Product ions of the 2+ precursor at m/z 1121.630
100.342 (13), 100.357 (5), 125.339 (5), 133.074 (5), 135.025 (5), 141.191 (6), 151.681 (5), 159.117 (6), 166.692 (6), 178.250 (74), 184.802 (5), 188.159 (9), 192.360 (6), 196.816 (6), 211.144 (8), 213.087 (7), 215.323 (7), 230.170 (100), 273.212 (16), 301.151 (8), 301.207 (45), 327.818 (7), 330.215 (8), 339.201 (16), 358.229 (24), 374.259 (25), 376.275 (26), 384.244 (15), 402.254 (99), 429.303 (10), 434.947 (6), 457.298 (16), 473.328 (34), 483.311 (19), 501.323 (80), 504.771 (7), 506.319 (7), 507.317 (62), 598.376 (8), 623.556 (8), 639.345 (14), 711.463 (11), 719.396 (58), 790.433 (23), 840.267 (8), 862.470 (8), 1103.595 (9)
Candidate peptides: {"(tmt)-ATVPLQSNVIEAAPDMK(tmt)": "secure"}
Mods: a TMT 6/10/11-plex tag on the N-terminus and a TMT 6/10/11-plex tag on K17
Formula: C93[13C]8H170N22[15N]2O30S
Theoretical neutral mass: 2241.2444 Da
Bonds covered: 10 of 16
Protein's organism: Homo sapiens
Residues the ladder does not order: Q6-V9, I10-A12, P14-D15
Annotated peaks: y1 +K(tmt) (376.275), y2 +M (507.317), y4 +PD (719.396), y5 +A (790.433), y8 +IEA (1103.595), b1 +(tmt)-A (301.207), b2 +T (402.254), b3 +V (501.323), b4 +P (598.376), b5 +L (711.463), y14-H2O(2+) (862.470), b2-H2O (384.244), b3-H2O (483.311), a1 (273.212), a2 (374.259), a3 (473.328), int(PL) (211.144), int(PD) (213.087), int(SNV) (301.151), int(PLQ) (339.201), int(PLQSNV) (639.345), intact tag (230.170)

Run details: Derived from Homo sapiens. Sample details: material: secretome (cell culture supernatant). Protease: trypsin. The data come from Q Exactive.